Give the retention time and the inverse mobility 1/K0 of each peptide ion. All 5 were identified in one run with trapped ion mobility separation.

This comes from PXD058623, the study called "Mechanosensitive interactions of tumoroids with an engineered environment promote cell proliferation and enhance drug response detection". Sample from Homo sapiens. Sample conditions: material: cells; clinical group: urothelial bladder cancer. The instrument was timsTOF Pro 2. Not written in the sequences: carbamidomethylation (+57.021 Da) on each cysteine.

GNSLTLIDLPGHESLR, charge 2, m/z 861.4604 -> 1/K0 1.096, RT 31.5 min
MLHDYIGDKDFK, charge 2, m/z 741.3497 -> 1/K0 1.011, RT 17.4 min
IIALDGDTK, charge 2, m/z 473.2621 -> 1/K0 0.807, RT 17.6 min
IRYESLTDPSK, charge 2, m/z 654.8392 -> 1/K0 0.945, RT 14.9 min
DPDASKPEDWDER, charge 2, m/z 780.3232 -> 1/K0 0.975, RT 13.5 min